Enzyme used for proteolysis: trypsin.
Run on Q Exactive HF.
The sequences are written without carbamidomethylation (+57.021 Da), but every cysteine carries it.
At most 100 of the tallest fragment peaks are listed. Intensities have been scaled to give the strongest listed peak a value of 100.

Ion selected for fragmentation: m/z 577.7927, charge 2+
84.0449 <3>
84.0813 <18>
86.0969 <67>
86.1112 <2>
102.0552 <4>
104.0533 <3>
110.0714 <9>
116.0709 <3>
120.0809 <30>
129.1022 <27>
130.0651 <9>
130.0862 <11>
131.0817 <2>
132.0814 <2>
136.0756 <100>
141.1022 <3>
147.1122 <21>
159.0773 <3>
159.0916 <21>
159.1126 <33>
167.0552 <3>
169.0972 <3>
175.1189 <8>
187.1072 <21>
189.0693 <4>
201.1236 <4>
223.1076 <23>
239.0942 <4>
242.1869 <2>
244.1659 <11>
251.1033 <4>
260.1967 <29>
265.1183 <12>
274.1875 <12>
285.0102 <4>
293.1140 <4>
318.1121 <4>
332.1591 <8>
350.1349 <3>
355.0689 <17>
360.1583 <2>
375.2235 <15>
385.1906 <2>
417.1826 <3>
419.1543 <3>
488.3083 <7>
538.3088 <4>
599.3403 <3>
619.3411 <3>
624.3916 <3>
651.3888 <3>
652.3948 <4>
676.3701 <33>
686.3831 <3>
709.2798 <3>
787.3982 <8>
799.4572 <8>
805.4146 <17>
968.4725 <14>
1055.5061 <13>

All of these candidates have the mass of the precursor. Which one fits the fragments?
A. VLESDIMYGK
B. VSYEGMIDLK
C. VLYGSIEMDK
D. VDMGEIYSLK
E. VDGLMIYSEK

Choice B, VSYEGMIDLK. Match counts for b and y ions: 2 for A, 10 for B, 2 for C, 3 for D and 2 for E.

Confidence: almost certain, 99%
Interpreted peaks:
mz,ion
84.0449,imm. E-H2O
84.0813,imm. K-NH3
86.0969,imm. L/I
102.0552,imm. E
104.0533,imm. M
129.1022,y1-H2O
130.0862,y1-NH3
136.0756,imm. Y
147.1122,y1
159.1126,a2
169.0972,b2-H2O
187.1072,b2
189.0693,GM internal
223.1076,SY-CO internal
242.1869,y2-H2O
251.1033,SY internal
260.1967,y2
265.1183,YE-CO internal
293.1140,YE internal
318.1121,EGM internal
332.1591,b3-H2O
350.1349,YEG internal
360.1583,MID internal
375.2235,y3
417.1826,GMID internal
488.3083,y4
619.3411,y5
676.3701,y6
787.3982,y7-H2O
805.4146,y7
968.4725,y8
1055.5061,y9